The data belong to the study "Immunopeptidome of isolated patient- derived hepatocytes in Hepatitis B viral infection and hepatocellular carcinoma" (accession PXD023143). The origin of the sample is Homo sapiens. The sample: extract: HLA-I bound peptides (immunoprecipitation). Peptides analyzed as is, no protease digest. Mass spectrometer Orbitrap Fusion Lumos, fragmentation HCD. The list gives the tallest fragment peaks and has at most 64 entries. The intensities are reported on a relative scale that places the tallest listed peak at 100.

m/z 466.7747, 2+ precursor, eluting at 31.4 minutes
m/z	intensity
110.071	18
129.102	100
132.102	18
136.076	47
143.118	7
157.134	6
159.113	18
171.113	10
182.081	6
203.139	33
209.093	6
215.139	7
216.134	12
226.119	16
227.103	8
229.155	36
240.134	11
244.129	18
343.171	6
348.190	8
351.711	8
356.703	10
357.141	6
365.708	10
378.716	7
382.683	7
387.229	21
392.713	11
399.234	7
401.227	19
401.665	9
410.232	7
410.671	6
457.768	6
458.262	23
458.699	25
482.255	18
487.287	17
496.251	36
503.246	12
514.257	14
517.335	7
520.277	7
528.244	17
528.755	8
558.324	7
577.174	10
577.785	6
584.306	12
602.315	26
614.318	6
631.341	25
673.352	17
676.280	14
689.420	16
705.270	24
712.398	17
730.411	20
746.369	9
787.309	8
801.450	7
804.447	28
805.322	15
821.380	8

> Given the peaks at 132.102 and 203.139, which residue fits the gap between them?
The residue matching the gap of 71.037 is alanine (A), residue mass 71.037.

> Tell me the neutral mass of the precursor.
931.535 Da, the result of (m/z minus 1.00728) times 2.

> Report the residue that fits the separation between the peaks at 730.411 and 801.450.
The observed gap, 71.039, agrees with the residue mass of alanine (A), 71.037.

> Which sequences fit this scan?
KDATSKVAL
Confidence: almost certain
Other possibilities: none close

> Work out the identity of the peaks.
203.139	y2
804.447	y8
631.341	b6
458.262	precursor-17^2
730.411	b7
401.227	b8^2
132.102	y1
244.129	b2
712.398	b7-18
226.119	b2-18
689.420	y7
216.134	a2
503.246	b5
392.713	b8-17^2
365.708	b7^2
356.703	b7-18^2
227.103	b2-17
517.335	y5
801.450	b8
614.318	b6-17
457.768	precursor-18^2

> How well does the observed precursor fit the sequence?
Theory gives m/z 466.7742; the error is then +1.1 ppm.